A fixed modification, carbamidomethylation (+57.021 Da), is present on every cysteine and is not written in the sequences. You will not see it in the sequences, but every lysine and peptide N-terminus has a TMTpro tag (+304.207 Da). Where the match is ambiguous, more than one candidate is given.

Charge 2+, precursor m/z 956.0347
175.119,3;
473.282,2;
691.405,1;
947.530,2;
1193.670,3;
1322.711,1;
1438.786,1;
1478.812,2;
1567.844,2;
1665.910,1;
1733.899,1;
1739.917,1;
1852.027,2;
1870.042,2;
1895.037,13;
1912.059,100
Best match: EREPLPSPVEQVAR
Assignment confidence: about even
Peak annotations: 175.119 = y1+, 473.282 = y4+, 1438.786 = b10+, 1665.910 = b12+, 1193.670 = b8-NH3+, 691.405 = a3+, 947.530 = prec-NH3++

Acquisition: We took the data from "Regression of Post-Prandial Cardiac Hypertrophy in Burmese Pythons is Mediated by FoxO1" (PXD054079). In terms of species, the sample is from Python bivittatus. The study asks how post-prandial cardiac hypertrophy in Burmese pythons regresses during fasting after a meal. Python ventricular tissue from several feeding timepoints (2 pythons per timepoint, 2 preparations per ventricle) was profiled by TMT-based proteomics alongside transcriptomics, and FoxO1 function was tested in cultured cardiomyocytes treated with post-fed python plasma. The sample: material: heart ventricle tissue; mixed: pooled feeding timepoints (TMT multiplex). Proteolysis was carried out with trypsin. Measurements were performed with Q Exactive HF-X as the instrument. Charge deconvolution was applied to those fragments whose charge was readable.